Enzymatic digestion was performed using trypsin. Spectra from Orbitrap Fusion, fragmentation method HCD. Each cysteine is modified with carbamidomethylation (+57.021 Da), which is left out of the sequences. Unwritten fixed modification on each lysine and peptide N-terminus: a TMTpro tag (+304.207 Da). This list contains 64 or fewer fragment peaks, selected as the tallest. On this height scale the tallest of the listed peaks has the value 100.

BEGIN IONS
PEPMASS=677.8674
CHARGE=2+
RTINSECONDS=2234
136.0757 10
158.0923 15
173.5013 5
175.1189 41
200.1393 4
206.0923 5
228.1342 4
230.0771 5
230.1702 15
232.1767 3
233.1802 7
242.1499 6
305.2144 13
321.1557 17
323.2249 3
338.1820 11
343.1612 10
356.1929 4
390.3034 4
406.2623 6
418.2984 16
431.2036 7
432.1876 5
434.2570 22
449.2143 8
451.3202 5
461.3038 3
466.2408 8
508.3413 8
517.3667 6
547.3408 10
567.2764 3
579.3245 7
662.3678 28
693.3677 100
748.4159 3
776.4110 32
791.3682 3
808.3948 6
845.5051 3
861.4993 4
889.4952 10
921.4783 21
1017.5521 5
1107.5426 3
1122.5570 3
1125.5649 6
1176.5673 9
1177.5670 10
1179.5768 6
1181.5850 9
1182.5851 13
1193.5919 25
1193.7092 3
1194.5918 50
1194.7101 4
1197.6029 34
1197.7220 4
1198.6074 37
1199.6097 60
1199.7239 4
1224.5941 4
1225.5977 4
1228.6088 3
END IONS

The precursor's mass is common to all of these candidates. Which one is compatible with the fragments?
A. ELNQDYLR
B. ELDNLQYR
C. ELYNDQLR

B

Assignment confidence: 99%
Marked peaks:
y5 693.3677
y1 175.1189
b4 776.4110
b3 662.3678
b1 434.2570
y7 921.4783
y2-NH3 321.1557
y1-NH3 158.0923
intact tag 305.2144
y2 338.1820
Y immonium 136.0757
int(LDN) 343.1612
b5 889.4952
b2 547.3408
y3-NH3 449.2143
y3 466.2408
y4 579.3245
a1 406.2623
int(LQ) 242.1499
y6 808.3948
b6 1017.5521
int(DN) 230.0771
int(NLQ) 356.1929
a5 861.4993
int(NL) 228.1342
int(NL-CO) 200.1393
y6-NH3 791.3682
a4 748.4159